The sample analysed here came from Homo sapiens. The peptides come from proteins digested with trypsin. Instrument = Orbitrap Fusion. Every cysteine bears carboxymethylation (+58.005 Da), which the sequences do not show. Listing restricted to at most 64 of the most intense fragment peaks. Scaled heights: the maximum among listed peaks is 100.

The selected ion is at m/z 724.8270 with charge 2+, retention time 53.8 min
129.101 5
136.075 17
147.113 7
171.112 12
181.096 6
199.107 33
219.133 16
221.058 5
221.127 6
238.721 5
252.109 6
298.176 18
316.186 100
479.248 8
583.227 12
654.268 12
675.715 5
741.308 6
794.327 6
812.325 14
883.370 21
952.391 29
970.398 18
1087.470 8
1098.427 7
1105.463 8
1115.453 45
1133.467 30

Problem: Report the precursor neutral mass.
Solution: 1447.639 Da, which is the difference m/z − 1.00728 multiplied by 2.

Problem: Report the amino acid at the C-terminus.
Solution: Valine, V.

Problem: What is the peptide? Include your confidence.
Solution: NHCGIASAASYPTV
How sure: 99%

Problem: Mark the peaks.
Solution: 219.133 -> y2 +TV | 316.186 -> y3 +P | 479.248 -> y4 +Y | 252.109 -> b2 +NH | 583.227 -> b5 +CGI | 654.268 -> b6 +A | 812.325 -> b8 +SA | 883.370 -> b9 +A | 970.398 -> b10 +S | 1133.467 -> b11 +Y | 298.176 -> y3-H2O | 794.327 -> b8-H2O | 952.391 -> b10-H2O | 1115.453 -> b11-H2O | 171.112 -> int GI | 181.096 -> int PT-H2O | 199.107 -> int PT | 136.075 -> imm Y

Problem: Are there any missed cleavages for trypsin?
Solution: No missed cleavages.